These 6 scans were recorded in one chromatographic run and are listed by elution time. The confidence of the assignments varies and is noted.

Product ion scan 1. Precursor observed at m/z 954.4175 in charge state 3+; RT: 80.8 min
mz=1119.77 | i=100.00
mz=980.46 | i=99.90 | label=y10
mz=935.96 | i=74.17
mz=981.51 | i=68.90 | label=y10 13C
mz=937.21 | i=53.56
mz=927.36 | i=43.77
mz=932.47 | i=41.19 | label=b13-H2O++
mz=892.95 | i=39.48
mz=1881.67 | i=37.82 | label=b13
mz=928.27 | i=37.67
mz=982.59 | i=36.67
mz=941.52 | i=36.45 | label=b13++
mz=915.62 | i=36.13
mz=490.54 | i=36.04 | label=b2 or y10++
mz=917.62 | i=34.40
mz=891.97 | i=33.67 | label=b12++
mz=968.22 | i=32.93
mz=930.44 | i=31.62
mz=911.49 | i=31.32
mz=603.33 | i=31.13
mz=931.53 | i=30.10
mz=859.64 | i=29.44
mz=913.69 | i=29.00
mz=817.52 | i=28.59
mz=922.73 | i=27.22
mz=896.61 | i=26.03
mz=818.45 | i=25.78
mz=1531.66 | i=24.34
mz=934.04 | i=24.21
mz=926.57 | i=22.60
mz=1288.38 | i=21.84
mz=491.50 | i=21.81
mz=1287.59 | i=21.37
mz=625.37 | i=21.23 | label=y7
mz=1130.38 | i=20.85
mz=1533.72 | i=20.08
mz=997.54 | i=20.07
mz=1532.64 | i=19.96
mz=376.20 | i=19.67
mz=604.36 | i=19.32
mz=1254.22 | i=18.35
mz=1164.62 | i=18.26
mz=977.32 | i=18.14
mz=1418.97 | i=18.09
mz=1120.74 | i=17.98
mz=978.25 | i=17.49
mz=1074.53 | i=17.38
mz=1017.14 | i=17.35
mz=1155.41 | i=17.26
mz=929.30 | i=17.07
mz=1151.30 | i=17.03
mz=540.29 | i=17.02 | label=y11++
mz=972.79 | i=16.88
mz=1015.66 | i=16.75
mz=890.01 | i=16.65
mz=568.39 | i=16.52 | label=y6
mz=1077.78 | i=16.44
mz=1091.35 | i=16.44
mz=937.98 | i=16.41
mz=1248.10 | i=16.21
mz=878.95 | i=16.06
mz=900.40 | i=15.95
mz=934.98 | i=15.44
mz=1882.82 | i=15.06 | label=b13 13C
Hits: {"[TMT6plex]-LFPEFDDSDY[Phospho]DEVPEEGPGAPAR": "good"}
Modified residues: a TMT 6/10/11-plex tag on the N-terminus and phosphorylation on Y10; Calculated monoisotopic mass: 2860.2320 Da; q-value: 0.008; Protein's organism: Homo sapiens

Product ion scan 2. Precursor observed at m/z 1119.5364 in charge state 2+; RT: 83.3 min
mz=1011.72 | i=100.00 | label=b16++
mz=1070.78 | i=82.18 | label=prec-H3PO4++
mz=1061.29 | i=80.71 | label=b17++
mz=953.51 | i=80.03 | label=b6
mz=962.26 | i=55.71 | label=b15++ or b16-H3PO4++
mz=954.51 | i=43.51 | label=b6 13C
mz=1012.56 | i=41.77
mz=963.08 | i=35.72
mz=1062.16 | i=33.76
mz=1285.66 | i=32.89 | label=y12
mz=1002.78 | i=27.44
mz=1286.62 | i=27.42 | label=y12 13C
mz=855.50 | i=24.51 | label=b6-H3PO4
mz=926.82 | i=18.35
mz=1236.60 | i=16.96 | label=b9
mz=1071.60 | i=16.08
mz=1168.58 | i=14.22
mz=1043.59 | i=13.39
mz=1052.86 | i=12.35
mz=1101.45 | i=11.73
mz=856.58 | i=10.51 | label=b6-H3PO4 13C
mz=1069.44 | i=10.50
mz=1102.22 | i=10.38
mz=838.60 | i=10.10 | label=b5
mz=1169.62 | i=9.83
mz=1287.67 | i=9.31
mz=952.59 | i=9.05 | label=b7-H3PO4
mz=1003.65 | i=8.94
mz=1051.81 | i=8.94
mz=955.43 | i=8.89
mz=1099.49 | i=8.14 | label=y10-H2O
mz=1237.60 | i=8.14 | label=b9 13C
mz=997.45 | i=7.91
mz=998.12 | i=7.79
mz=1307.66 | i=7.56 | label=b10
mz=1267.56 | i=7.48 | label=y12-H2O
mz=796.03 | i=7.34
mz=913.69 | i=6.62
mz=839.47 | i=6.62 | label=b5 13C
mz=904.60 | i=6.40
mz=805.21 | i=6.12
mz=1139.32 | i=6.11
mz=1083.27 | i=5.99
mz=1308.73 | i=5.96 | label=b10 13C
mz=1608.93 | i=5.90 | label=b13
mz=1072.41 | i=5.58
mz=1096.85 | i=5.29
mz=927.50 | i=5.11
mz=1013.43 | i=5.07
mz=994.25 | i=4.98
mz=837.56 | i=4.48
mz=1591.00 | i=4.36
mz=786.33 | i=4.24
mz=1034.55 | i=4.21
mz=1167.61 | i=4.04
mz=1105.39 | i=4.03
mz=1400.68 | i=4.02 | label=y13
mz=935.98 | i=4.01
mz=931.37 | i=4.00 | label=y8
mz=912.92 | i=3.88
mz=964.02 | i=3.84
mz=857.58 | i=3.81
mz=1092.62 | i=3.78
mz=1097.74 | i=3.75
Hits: {"[TMT6plex]-RLST[Phospho]ADPADASTIY[Phospho]AVVV": "speculative", "[TMT6plex]-RLS[Phospho]TADPADASTIY[Phospho]AVVV": "speculative", "[TMT6plex]-RLST[Phospho]ADPADAST[Phospho]IYAVVV": "speculative", "[TMT6plex]-RLS[Phospho]TADPADAST[Phospho]IYAVVV": "speculative"}
Localization is not certain.
Protein's organism: Homo sapiens

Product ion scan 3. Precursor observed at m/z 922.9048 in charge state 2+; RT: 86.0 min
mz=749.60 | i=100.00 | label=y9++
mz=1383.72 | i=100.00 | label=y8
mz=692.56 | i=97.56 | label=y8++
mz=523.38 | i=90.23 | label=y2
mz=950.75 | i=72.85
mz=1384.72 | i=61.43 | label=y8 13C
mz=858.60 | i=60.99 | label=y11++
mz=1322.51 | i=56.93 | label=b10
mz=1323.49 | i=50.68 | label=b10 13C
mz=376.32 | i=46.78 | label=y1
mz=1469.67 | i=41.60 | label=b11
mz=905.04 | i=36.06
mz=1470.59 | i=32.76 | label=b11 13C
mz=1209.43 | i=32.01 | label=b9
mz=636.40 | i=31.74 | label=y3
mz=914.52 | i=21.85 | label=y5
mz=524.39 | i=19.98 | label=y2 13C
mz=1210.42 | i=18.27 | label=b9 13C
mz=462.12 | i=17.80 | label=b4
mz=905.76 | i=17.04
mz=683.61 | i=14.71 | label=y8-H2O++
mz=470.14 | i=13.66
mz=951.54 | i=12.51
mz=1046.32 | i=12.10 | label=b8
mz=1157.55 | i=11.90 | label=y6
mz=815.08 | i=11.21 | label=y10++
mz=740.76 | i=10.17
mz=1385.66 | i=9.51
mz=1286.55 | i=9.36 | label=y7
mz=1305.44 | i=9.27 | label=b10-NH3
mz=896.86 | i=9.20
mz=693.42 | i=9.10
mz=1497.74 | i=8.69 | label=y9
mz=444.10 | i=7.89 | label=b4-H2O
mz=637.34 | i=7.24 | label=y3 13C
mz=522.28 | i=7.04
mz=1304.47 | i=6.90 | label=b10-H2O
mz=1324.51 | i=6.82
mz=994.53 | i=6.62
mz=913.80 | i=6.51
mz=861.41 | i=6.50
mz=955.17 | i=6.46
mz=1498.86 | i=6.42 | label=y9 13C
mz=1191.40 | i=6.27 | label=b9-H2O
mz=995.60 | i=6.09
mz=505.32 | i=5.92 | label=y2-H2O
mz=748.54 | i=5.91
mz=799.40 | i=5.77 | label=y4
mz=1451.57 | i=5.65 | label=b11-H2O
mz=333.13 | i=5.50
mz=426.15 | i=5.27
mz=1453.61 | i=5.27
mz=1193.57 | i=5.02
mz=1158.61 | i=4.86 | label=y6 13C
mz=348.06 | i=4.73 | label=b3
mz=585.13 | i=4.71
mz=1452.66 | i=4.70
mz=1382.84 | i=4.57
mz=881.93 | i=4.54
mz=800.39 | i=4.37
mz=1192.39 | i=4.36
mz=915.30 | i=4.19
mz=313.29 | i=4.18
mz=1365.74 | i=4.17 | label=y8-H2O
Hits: {"[Acetyl]-SSMNPEY[Phospho]DYLFK[TMT6plex]": "firm"}
Modified residues: acetylation on the N-terminus, phosphorylation on Y7 and a TMT 6/10/11-plex tag on K12; Calculated monoisotopic mass: 1843.7943 Da; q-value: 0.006; Protein's organism: Homo sapiens

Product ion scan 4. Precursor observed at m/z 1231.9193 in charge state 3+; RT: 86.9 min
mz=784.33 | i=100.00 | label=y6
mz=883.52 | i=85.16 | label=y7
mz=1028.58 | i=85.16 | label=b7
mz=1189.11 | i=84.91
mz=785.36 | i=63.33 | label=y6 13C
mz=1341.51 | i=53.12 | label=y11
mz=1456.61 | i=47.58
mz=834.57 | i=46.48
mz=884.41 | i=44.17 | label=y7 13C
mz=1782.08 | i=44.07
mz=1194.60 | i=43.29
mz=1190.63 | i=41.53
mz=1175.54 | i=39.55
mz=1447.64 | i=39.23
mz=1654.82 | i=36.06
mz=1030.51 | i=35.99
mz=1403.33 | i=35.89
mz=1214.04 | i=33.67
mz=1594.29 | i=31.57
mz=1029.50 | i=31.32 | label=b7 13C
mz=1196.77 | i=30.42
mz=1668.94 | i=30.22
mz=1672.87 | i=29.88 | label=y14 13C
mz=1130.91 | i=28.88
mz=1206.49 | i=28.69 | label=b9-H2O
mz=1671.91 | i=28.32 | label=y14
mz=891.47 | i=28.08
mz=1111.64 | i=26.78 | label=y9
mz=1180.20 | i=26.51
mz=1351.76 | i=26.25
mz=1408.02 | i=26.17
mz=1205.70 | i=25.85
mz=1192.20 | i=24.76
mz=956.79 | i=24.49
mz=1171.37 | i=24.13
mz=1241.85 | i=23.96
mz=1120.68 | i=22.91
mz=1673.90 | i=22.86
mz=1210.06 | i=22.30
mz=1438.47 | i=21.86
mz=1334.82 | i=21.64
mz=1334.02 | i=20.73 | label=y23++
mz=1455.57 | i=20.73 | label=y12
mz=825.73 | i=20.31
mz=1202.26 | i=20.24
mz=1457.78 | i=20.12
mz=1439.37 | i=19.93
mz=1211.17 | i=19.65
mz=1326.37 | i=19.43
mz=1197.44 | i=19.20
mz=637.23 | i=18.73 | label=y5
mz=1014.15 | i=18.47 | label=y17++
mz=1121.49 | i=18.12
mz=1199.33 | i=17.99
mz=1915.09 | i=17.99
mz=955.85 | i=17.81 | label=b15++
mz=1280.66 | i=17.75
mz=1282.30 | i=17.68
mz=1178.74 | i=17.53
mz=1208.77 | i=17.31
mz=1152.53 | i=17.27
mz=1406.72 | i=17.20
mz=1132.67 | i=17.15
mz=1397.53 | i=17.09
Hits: {"[TMT6plex]-EVPENETPVDTNLIELDTNDDDIVFEDFAR": "good"}
Modified residues: a TMT 6/10/11-plex tag on the N-terminus; Calculated monoisotopic mass: 3692.7420 Da; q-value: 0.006; Protein's organism: Homo sapiens

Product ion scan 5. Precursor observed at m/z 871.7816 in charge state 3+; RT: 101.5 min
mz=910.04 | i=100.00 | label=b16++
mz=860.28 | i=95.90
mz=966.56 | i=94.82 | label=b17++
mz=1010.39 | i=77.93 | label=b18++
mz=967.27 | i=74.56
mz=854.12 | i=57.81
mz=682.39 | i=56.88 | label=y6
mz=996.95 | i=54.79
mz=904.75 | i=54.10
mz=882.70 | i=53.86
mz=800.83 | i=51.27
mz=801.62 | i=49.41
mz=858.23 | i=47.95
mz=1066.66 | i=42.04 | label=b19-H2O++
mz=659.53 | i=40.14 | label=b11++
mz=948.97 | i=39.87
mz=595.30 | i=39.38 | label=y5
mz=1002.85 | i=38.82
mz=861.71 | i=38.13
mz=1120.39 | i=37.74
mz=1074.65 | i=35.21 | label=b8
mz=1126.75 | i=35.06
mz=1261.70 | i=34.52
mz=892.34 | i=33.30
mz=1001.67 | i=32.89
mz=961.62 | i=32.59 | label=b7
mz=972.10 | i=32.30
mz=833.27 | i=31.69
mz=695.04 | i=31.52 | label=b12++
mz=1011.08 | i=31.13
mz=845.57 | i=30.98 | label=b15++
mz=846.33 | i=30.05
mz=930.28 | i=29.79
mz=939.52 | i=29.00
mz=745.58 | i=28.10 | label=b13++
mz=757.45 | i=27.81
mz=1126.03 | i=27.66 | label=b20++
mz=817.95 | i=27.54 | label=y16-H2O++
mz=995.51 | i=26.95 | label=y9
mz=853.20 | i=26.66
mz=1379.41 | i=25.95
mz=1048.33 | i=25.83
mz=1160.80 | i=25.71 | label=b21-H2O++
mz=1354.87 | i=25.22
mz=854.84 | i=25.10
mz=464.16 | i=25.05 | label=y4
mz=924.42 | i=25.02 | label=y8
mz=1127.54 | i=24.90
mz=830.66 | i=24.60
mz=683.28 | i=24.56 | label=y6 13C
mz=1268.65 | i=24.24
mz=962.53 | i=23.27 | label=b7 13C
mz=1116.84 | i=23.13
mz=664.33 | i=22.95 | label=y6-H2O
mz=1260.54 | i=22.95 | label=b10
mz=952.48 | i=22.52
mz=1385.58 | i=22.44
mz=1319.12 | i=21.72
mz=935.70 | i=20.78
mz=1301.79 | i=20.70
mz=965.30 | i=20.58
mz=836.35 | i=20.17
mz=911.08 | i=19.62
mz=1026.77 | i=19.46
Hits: {"[TMT6plex]-MTVSTLVLGEGATEAEISMTSTR": "good"}
Modified residues: a TMT 6/10/11-plex tag on the N-terminus; Calculated monoisotopic mass: 2612.3240 Da; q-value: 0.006; Protein's organism: Homo sapiens

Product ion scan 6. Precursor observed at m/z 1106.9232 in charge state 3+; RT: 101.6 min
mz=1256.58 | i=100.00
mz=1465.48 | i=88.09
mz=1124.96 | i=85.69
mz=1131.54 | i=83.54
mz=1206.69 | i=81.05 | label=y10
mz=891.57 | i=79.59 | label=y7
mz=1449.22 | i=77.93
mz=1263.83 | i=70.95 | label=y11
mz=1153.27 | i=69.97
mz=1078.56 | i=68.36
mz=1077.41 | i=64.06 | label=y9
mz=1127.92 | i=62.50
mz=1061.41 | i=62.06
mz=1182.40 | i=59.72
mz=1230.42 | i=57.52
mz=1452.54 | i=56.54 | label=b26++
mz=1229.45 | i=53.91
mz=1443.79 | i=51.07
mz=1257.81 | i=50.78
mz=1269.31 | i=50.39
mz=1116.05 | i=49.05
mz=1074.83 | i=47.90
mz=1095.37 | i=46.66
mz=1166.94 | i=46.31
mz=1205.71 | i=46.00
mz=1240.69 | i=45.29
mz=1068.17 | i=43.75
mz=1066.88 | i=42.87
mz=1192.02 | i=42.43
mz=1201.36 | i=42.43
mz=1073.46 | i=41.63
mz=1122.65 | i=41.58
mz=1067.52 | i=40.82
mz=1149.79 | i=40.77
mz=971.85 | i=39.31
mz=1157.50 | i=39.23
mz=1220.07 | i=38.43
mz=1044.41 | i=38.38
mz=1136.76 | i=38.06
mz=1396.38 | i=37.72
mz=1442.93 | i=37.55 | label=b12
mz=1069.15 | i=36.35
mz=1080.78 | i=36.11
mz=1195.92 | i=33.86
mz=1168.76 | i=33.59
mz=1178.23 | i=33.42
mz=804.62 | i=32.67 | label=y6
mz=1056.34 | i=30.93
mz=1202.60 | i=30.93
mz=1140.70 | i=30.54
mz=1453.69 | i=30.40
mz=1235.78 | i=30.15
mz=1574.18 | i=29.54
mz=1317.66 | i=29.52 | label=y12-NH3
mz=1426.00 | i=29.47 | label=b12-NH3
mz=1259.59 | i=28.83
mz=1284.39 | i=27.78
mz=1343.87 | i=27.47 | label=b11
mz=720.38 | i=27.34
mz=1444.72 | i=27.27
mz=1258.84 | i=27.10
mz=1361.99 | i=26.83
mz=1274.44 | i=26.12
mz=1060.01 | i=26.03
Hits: {"[TMT6plex]-NAQIGIAM[Oxidation]LVSVGNLEEAGESVSFQLQIR": "good"}
Modified residues: a TMT 6/10/11-plex tag on the N-terminus and oxidation on M8; Calculated monoisotopic mass: 3317.7492 Da; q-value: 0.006; Protein's organism: Homo sapiens

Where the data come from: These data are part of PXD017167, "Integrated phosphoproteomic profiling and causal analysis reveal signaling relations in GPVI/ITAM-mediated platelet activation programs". This one is from Homo sapiens. The study maps phosphorylation signaling events during GPVI/ITAM-mediated stimulation of human platelets using a TMT-based phosphoproteomics workflow with causal inference analysis. Washed platelets from healthy donors were stimulated with the GPVI agonist CRP-XL under two conditions (with or without secondary-mediator inhibitors, both with Integrilin), and the multiplexed samples were enriched for phosphotyrosine peptides and then for phosphopeptides with TiO2. Experimental condition: material: washed platelets; clinical group: healthy; extract: phosphotyrosine immunoaffinity enriched peptides. Protease used: trypsin. MS2 fragmentation method: CID. Fragments were measured at unit resolution, so match them within 0.5 m/z.